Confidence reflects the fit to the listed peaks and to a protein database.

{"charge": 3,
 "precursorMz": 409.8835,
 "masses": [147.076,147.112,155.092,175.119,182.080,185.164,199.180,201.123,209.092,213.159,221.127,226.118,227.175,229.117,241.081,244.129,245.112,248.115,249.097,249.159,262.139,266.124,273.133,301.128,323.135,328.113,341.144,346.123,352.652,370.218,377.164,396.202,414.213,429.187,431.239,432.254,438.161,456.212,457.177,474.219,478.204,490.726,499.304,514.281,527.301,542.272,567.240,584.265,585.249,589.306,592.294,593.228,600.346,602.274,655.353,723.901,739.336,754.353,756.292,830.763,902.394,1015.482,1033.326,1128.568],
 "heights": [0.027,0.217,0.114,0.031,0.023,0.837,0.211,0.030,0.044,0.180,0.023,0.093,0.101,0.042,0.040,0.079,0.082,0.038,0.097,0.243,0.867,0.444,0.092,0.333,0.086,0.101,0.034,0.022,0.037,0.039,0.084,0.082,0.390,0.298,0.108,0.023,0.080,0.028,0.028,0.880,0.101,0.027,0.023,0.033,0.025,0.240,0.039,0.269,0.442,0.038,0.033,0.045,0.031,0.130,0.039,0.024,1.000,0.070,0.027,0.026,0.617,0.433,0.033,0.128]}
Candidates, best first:
1. VILYHQPDDK (confident)
Modifications: none
Chemical formula: C56H86N14O17
Calculated mass: 1226.6295 Da
Mass error: -0.7 ppm
Share of listed intensity explained: 83%
Bond coverage: 9 of 9
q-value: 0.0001
Termini: one end was not made by the enzyme
Assignments:
* 739.336 = y6
* 474.219 = y4
* 262.139 = y2
* 185.164 = a2
* 902.394 = y7
* 266.124 = internal HQ
* 585.249 = y5-NH3
* 1015.482 = y8
* 414.213 = internal LYH
* 301.128 = internal YH
* 429.187 = internal YHQ
* 584.265 = y5-H2O
* 542.272 = internal LYHQ
* 147.112 = y1
* 199.180 = internal IL-CO
* 213.159 = b2
* 602.274 = y5
* 1128.568 = y9
* 478.204 = internal HQPD
* 328.113 = internal PDD
* 227.175 = internal IL
* 226.118 = internal QP
* 273.133 = internal YH-CO
* 377.164 = y3
* 245.112 = y2-NH3
* 244.129 = y2-H2O
* 341.144 = internal QPD
* 456.212 = y4-H2O

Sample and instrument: Sample source (organism): Homo sapiens. The sample: strain: LS174T; material: colon epithelial cell line. The proteins underwent trypsin digestion. The data come from Q Exactive. Multiply charged fragments may be listed at their singly charged m/z, since the data were charge-deconvoluted.